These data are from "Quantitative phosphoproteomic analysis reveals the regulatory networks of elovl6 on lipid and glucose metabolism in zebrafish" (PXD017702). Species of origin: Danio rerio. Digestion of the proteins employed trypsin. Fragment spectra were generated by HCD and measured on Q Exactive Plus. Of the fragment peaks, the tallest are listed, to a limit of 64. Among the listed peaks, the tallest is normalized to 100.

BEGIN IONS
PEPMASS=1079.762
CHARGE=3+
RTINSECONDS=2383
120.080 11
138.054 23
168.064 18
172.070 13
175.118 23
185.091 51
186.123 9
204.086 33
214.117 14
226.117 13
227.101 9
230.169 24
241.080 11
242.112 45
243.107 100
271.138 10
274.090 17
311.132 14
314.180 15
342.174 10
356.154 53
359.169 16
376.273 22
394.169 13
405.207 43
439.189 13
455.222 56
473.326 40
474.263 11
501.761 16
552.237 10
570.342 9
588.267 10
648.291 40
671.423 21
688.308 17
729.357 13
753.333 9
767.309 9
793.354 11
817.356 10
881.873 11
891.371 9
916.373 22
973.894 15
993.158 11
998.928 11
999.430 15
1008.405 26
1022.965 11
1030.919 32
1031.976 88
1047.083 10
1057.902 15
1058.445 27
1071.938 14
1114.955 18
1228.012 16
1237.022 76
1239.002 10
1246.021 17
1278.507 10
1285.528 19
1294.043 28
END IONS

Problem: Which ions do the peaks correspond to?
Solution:
| m/z | ion |
|---|---|
| 175.118 | y1 +R |
| 405.207 | y3 +TE |
| 648.291 | y6 +GAD |
| 891.371 | y8 +QD |
| 588.267 | y10++ +QR |
| 688.308 | y12++ +AE |
| 817.356 | y14++ +EE |
| 881.873 | y15++ +E |
| 185.091 | b2 +(+42.01)-AA |
| 242.112 | b3 +G |
| 356.154 | b4 +N |
| 455.222 | b5 +V |
| 973.894 | y17-H3PO4++ |
| 552.237 | b6-NH3 |
| 214.117 | a3 |
| 243.107 | int AGN |
| 271.138 | int GNV |
| 342.174 | int AGNV |
| 359.169 | int NPF |
| 120.080 | imm F |

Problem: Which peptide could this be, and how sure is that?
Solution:
* (+42.01)-AAGNVNPFNVS(+79.97)DS(+79.97)EEEAEQRQDGADTER: 0.99